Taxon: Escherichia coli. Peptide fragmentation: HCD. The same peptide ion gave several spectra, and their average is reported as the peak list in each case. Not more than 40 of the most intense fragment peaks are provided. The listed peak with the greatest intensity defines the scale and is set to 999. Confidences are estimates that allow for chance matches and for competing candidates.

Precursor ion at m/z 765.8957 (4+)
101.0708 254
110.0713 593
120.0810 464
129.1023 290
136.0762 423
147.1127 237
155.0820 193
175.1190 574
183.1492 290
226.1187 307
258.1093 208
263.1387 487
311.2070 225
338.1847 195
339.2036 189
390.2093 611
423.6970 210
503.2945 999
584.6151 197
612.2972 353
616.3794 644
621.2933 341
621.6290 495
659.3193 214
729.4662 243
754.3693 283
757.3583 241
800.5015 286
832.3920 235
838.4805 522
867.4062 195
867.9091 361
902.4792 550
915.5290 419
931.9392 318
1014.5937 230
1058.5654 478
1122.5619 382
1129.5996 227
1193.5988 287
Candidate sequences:
#1 ISHHENQVQ(deam)VHSEHAQLAVDALLIASGR, 0.75
#2 ISHHENQVQVHSEHAQ(deam)LAVDALLIASGR, 0.20
Protein match: Probable pyridine nucleotide-disulfide oxidoreductase RclA (rclA, P77212)
Location: 225-252
Organism: Escherichia coli
Peak labels for the leading candidate:
* 101.0708 = imm. Q
* 110.0713 = imm. H
* 175.1190 = y1
* 338.1847 = b3
* 390.2093 = y4
* 423.6970 = b7++
* 503.2945 = y5
* 616.3794 = y6
* 621.6290 = b16+++
* 659.3193 = b17+++
* 729.4662 = y7
* 754.3693 = b20+++
* 800.5015 = y8
* 832.3920 = b14++
* 867.9091 = b15++
* 915.5290 = y9
* 931.9392 = b16++
* 1014.5937 = y10
* 1058.5654 = y20++